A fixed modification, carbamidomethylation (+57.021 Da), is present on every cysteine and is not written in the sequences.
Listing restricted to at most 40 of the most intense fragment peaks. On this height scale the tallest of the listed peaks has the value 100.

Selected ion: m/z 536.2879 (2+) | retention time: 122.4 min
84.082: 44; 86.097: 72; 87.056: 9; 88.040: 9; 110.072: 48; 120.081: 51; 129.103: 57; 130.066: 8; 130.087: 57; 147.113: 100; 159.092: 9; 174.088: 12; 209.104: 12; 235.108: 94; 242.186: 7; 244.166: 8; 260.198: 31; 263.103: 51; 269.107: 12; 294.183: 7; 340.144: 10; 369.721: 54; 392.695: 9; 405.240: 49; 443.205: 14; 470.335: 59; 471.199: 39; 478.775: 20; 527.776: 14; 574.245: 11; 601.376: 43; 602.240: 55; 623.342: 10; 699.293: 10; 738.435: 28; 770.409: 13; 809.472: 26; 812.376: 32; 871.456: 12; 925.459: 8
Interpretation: DFAHMPLLK [very strong, 99%]
Elemental formula: C50H78N12O12S
Theoretical neutral mass: 1070.5583 Da
Order not fixed by the main ion series: none
Interpreted peaks: 147.113 is y1 +K; 260.198 is y2 +L; 470.335 is y4 +PL; 601.376 is y5 +M; 738.435 is y6 +H; 369.721 is y6++; 809.472 is y7 +A; 405.240 is y7++; 478.775 is y8++ +F; 263.103 is b2 +DF; 471.199 is b4 +AH; 602.240 is b5 +M; 699.293 is b6 +P; 812.376 is b7 +L; 925.459 is b8 +L; 129.103 is y1-H2O; 130.087 is y1-NH3; 242.186 is y2-H2O; 88.040 is a1; 235.108 is a2; 443.205 is a4; 574.245 is a5; 527.776 is p-NH3++; 209.104 is int AH; 269.107 is int HM; 340.144 is int AHM; 84.082 is immonium K-NH3; 86.097 is immonium L/I; 110.072 is immonium H; 120.081 is immonium F

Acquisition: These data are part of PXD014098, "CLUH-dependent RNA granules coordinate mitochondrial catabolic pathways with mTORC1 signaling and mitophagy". The sample was obtained from Mus musculus. The sample: material: primary hepatocytes; genotype: liver-specific Cluh knockout. Proteolytic enzyme: trypsin. The mass spectrometer used was Q Exactive, with HCD as the fragmentation method.